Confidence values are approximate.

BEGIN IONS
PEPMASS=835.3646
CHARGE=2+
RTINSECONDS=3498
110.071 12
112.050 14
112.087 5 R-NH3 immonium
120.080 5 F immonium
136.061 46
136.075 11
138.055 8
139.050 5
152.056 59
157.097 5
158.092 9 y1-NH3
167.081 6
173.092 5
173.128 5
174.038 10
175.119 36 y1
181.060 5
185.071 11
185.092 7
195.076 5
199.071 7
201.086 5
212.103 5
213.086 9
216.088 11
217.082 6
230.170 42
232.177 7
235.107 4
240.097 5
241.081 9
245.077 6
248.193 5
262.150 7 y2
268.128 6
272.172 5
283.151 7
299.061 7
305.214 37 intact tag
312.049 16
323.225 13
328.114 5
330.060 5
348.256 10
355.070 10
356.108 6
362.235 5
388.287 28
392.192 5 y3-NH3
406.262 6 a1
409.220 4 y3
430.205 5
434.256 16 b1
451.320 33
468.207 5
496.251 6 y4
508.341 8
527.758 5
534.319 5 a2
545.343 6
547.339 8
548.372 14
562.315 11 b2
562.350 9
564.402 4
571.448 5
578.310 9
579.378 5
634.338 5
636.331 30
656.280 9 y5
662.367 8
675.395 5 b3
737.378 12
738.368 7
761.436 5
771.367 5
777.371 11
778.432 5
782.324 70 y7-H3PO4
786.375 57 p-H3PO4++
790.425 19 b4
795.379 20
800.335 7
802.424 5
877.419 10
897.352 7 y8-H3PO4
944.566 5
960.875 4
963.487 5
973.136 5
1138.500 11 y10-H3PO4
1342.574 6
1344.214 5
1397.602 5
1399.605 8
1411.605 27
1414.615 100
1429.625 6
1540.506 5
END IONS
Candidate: (+304.21)-EQLDGS(+79.97)C(+57.02)SFSR - confident
Precursor error: +0.4 ppm; Bond coverage: 9 of 10; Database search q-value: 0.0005; Neutral mass: 1668.715 Da

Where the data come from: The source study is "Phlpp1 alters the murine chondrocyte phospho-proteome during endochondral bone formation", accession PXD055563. Derived from Mus musculus. Experimental condition: material: chondrocytes; extract: phosphopeptide enriched (Fe-NTA); fraction: 07. The peptides result from digestion with trypsin. Instrument used: Orbitrap Fusion Lumos.